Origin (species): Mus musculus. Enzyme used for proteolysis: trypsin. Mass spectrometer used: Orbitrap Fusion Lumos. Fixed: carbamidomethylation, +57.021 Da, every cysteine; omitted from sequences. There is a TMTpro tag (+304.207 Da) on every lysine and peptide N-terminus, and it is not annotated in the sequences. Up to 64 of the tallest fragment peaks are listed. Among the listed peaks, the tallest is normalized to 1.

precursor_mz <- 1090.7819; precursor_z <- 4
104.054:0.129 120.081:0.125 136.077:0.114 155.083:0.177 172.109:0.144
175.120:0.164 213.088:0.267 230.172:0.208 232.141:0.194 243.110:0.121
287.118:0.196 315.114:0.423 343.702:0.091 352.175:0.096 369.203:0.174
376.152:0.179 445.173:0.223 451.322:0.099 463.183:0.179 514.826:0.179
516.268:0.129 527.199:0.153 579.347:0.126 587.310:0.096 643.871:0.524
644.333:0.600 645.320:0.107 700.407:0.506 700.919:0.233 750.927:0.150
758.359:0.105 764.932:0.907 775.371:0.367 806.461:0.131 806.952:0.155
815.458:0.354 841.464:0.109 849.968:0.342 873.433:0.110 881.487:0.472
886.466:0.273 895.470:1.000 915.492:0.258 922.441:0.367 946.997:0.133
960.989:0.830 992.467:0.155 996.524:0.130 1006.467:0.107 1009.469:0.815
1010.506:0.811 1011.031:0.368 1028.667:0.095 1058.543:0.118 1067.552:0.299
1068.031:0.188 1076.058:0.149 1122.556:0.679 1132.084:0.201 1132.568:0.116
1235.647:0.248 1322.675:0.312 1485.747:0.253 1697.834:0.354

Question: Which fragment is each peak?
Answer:
895.470,b10^2+
764.932,b8^2+
960.989,b11^2+
1009.469,y9
1122.556,y10
644.333,y6
643.871,b6^2+
700.407,b7^2+
315.114,internal-PGC
922.441,y8
775.371,y7
815.458,b9^2+
1697.834,y15
1322.675,y12
1067.552,b13^2+
886.466,b10-18^2+
213.088,internal-PD
1485.747,y13
1235.647,y11
232.141,y2
463.183,internal-PDYS
376.152,internal-PDY
514.826,b4^2+
155.083,internal-PG
369.203,y3
175.120,y1
806.952,b9-17^2+
806.461,b9-18^2+
104.054,imm M
516.268,y4
579.347,b5^2+
120.081,imm F
243.110,internal-NQ
1058.543,b13-18^2+
136.077,imm Y
1006.467,y18^2+
758.359,y7-17
352.175,y3-17
587.310,y5

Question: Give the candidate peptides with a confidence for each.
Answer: GFSKEELETCMVNQSPGCPDYSILSFMGAFHGR
Est. probability: 99%

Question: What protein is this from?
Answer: 4-aminobutyrate aminotransferase, mitochondrial (Abat, P61922), residues 188 to 220.